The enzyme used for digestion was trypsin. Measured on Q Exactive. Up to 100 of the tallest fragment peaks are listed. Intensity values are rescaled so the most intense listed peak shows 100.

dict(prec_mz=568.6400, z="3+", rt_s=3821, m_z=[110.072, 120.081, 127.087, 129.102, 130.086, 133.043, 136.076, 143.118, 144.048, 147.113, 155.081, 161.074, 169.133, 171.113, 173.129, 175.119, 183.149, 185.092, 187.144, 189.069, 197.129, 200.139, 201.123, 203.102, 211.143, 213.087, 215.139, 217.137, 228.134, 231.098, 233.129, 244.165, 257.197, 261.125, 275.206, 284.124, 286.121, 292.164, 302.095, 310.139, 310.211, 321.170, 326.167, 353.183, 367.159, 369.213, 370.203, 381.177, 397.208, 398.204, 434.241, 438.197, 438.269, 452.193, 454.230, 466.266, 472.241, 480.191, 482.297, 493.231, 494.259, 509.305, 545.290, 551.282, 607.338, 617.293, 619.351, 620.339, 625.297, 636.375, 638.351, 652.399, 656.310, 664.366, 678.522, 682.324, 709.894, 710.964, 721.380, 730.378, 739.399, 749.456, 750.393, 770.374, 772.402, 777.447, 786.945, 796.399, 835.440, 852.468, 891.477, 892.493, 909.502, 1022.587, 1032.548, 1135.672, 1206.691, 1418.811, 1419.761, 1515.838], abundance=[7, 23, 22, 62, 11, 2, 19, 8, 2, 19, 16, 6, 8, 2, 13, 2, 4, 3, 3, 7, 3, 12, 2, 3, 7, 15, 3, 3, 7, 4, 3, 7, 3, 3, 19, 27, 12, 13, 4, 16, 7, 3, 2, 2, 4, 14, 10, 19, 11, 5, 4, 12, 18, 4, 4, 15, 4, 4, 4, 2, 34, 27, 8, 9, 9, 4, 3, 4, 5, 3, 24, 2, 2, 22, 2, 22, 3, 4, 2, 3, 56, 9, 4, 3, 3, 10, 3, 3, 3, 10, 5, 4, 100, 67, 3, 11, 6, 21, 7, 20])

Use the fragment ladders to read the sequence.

A precursor at m/z 568.6400 with charge 3+ means a neutral mass of 1702.898 Da.

Starting from water plus a proton (19.018), the y series reads from the C-terminus:
y1 147.113: +128.095 = K
y2 275.206: +128.093 = K
y3 438.269: +163.063 = Y
y4 509.305: +71.036 = A
y5 638.351: +129.046 = E
y6 739.399: +101.048 = T
y7 852.468: +113.069 = L/I
y8 909.502: +57.034 = G
y9 1022.587: +113.085 = L/I
y10 1135.672: +113.085 = L/I
y11 1206.691: +71.019 = A
y? 1515.838: +309.147 = a gap of unknown composition
Mass difference, last y ion to MH+: 188.07 = a gap that may be G + M, or S + T (this step gives no order)

In the b series, reading runs from the N-terminus and begins at a proton (1.007):
b2 189.069: +188.062 = a gap that may be G + M, or S + T (this step gives no order)
b3 286.121: +97.052 = P
b? 682.324: +396.203 = a gap of unknown composition

From b 286.121, y 1206.691 and the neutral mass: 212.10 = a gap of unknown composition

Putting the steps together: (188.062 Da)P(212.10 Da)ALLGLTEAYKK. This is not a full sequence. Each L may be isoleucine.

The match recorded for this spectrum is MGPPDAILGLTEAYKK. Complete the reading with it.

188.062 Da is MG, whose residues add up to 188.062.
212.10 Da is PD, whose residues add up to 212.080.
Its calculated mass is 1702.896 Da, and the precursor gives 1702.898.

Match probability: 0.99
Fragment matches:
  127.087 int GP-CO
  129.102 y1-H2O
  130.086 y1-NH3
  136.076 imm(Y)
  143.118 int LG-CO
  147.113 y1
  155.081 int GP
  161.074 a2
  171.113 int LG
  185.092 int PD-CO
  187.144 int LT-CO
  189.069 b2
  197.129 int LT-H2O
  203.102 int TE-CO
  213.087 int PD
  215.139 int LT
  231.098 int TE
  257.197 y2-H2O
  275.206 y2
  284.124 int PDA
  286.121 b3
  292.164 int YK
  310.139 int PPD
  367.159 int GPPD
  370.203 y6²⁺
  381.177 int PPDA
  397.208 int PDAI
  438.269 y3
  480.191 b5-H2O
  494.259 int PPDAI
  509.305 y4
  620.339 y5-H2O
  638.351 y5
  682.324 b7
  709.894 y13²⁺
  721.380 y6-H2O
  739.399 y6
  786.945 y15²⁺
  835.440 y7-NH3
  852.468 y7
  891.477 y8-H2O
  909.502 y8
  1022.587 y9
  1135.672 y10
  1206.691 y11
  1515.838 y14